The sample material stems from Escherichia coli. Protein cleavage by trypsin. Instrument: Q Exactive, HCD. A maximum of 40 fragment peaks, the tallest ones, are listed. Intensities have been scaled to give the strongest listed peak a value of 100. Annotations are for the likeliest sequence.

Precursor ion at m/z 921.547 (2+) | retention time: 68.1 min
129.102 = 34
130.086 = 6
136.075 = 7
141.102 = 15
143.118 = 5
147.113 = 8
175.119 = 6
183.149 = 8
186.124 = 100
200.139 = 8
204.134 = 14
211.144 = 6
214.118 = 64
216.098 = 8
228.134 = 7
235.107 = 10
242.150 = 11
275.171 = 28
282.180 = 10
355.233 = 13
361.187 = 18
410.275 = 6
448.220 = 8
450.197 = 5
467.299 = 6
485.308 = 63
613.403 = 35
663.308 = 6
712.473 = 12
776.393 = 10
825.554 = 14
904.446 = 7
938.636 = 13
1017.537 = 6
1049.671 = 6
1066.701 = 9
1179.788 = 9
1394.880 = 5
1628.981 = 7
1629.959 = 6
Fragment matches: y1-18 129.102; y1-17 130.086; y1 147.113; internal PI-28 183.149; a2 186.124; y2 204.134; internal PI 211.144; b2 214.118; internal SQ 216.098; internal FS 235.107; internal QL 242.150; y3 275.171; internal PIA 282.180; internal LQL 355.233; b3 361.187; internal KPIA 410.275; b4 448.220; internal FSSQ 450.197; y5 485.308; y6 613.403; b6 663.308; y7 712.473; b7 776.393; y8 825.554; b8 904.446; y9 938.636; b9 1017.537; y10-17 1049.671; y10 1066.701; y11 1179.788; y13 1394.880; y15 1628.981
Sequence: (+57.02)-GVFSSQLQLLVKPIAGK, favoured
Observed mass: 1841.079 Da